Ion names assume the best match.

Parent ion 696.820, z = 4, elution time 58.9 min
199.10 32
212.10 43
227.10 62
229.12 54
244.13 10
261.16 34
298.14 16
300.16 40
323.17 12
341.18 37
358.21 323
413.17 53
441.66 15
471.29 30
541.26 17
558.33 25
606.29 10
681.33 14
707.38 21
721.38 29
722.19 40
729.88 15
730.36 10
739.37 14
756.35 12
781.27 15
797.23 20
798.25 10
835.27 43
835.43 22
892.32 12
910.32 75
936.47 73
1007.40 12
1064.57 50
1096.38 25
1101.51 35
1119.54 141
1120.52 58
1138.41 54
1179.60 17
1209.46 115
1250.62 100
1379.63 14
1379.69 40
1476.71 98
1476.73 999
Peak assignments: 261.16 [y2+ +NK], 358.21 [y3+ +P], 471.29 [y4+ +L], 558.33 [y5+ +S], 721.38 [y6+ +Y], 835.43 [y7+ +N], 936.47 [y8+ +T], 1064.57 [y9+ +K], 1179.60 [y10+ +D], 1250.62 [y11+ +A], 1379.69 [y12+ +E], 1476.73 [y13+ +P], 797.23 [b4+], 910.32 [b5+ +I], 1138.41 [b7+ +LD], 1209.46 [b8+ +A], 244.13 [y2-NH3+], 341.18 [y3-NH3+], 681.33 [y12-H2O++], 730.36 [y13-NH3++], 212.10 [PN internal], 227.10 [PE internal], 229.12 [LD internal], 298.14 [PEA internal], 300.16 [LDA internal], 413.17 [PEAD internal], 541.26 [PEADK internal]
Match: MC(+305.07)EQILDAVPEADKTNYSLPNK (prob. 85%); or another sequence or form (prob. 15%)
PTMs: glutathionylation on C2
Formula: C116H186N30O43S3
Matched intensity: 79%
Cleavages seen: 16 of 21
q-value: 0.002
Taxon: Sordaria macrospora
Precursor neutral mass: 2783.251 Da
Order not shown by the fragments: M1-Q4, L6-D7, N21-K22

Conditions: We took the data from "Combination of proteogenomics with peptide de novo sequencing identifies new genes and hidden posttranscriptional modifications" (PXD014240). The sample is from Sordaria macrospora. Sample details: strain: R19027 (wild type); genotype: wild type; genome: PRJNA391581; material: mycelium; time: 7 days; medium: BMM liquid medium; method: trypsin digestion, pH 8. Proteolysis was carried out with trypsin.